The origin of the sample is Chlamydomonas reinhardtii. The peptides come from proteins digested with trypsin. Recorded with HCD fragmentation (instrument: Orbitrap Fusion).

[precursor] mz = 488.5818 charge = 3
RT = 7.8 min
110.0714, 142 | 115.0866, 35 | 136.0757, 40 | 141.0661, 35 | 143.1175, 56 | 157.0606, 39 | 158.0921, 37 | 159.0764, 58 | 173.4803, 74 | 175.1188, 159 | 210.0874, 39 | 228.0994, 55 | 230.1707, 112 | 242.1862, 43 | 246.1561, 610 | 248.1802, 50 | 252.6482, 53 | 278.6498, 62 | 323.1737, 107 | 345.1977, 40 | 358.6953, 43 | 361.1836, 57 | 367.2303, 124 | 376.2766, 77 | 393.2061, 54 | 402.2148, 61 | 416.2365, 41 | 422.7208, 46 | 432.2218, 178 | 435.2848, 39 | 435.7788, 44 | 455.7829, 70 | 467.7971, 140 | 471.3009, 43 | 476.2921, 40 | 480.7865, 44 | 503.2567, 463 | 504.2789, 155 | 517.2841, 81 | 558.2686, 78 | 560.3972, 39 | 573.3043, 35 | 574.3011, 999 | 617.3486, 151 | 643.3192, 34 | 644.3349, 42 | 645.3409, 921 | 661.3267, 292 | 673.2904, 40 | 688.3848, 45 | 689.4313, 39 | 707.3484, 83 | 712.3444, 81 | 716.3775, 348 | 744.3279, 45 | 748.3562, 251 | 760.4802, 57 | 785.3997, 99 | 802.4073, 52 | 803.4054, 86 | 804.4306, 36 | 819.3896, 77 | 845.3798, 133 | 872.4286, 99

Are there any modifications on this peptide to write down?
Yes, the peptide bears a TMT 6/10/11-plex tag on the N-terminus.

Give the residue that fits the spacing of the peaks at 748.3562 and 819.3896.
The distance between the peaks is 71.0334, which fits the residue mass of alanine (A), 71.0371.

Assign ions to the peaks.
175.1188 (y1 +R); 246.1561 (y2 +A); 361.1836 (y3 +D); 432.2218 (y4 +A); 503.2567 (y5 +A); 661.3267 (y7 +SA); 748.3562 (y8 +S); 819.3896 (y9 +A); 345.1977 (b1 +(+229.16)-D); 416.2365 (b2 +A); 517.2841 (b3 +T); 574.3011 (b4 +G); 645.3409 (b5 +A); 716.3775 (b6 +A); 803.4054 (b7 +S); 158.0921 (y1-NH3); 278.6498 (y6-H2O++); 643.3192 (y7-H2O); 785.3997 (b7-H2O); 872.4286 (b8-H2O); 617.3486 (a5); 688.3848 (a6); 141.0661 (int(TG-H2O)); 159.0764 (int(TG)); 230.1707 (cleaved tag)

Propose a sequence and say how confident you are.
(+229.16)-DATGAASSAAADAR
Estimated confidence: 99%